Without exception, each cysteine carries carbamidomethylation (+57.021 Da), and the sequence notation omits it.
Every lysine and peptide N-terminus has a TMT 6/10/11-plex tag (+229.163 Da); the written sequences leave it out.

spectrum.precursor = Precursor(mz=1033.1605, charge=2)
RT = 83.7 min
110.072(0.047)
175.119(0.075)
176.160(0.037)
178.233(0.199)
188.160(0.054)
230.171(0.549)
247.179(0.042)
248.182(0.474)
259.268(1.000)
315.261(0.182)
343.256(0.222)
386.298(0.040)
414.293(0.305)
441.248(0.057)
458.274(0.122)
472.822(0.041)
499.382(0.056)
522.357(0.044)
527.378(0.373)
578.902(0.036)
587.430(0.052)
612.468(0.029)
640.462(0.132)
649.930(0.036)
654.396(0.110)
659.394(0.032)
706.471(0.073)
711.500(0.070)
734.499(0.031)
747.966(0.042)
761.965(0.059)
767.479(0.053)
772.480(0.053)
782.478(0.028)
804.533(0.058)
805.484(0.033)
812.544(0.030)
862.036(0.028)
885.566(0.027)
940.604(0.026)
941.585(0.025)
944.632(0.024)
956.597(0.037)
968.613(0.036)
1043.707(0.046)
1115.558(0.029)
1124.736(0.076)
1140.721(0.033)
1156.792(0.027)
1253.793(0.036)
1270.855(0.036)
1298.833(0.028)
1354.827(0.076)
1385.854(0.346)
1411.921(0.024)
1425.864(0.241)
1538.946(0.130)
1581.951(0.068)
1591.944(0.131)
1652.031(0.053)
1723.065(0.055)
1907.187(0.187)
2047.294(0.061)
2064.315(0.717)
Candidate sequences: {"IALIATEKLPVPSVR": 0.99}
Modified residues: only the fixed ones
Calculated mass: 2064.3076 Da
Intensity explained: 46%
Bond coverage: 11 of 14
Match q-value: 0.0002
From protein: Spore coat protein SA (cotSA, P46915)
Organism: Bacillus subtilis
Precursor neutral mass: 2064.306 Da
Interpreted peaks: 175.119 -> y1+ | 230.171 -> cleaved tag | 315.261 -> a1+ | 343.256 -> b1+ | 386.298 -> a2+ | 414.293 -> b2+ | 441.248 -> y4-NH3+ | 458.274 -> y4+ | 499.382 -> a3+ | 527.378 -> b3+ | 612.468 -> a4+ | 640.462 -> b4+ | 649.930 -> b8++ | 654.396 -> y6+ | 659.394 -> int. ATEK | 706.471 -> b9++ | 711.500 -> b5+ | 767.479 -> y7+ | 804.533 -> b11++ | 812.544 -> b6+ | 862.036 -> y14++ | 941.585 -> b7+ | 1124.736 -> y8+ | 1253.793 -> y9+ | 1270.855 -> a8+ | 1298.833 -> b8+ | 1354.827 -> y10+ | 1411.921 -> b9+ | 1425.864 -> y11+ | 1538.946 -> y12+ | 1652.031 -> y13+ | 1723.065 -> y14+

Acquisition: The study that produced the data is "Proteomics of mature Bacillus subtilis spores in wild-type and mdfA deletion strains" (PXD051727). Origin (species): Bacillus subtilis PY79. For digestion, trypsin was used. Measurements were performed with Orbitrap Fusion as the instrument.